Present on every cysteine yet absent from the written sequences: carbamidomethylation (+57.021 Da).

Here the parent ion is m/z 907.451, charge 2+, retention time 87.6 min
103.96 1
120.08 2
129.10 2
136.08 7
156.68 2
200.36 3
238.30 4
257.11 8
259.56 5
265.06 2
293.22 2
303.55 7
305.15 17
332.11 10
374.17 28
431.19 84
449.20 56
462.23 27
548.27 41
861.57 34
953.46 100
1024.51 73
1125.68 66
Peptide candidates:
1) (+27.99)-IYSGVLEAGSYALNSNK (prob. 40%)
Precursor neutral mass: 1812.887 Da
Annotated peaks: 462.23 y4+ | 953.46 y9+ | 1024.51 y10+ | 305.15 b2+ | 449.20 b4+ | 548.27 b5+ | 129.10 y1-H2O+ | 374.17 b3-H2O+ | 431.19 b4-H2O+ | 136.08 imm. Y

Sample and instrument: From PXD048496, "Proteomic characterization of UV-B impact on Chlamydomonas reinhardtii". The biological material was derived from Chlamydomonas reinhardtii. Cells disrupted with glass beads; membrane-enriched pellet solubilized in SDS/Laemmli, stacked in NuPAGE gel, in-gel trypsin digestion; nanoLC-MS/MS on a C18 column with 120-min gradient, Q Exactive HF, label-free. Sample conditions: material: cells, membrane-enriched pellet; treatment: UV-B; time: 16 h; medium: High Salt Medium. For digestion, trypsin was used. The instrument was Q Exactive HF.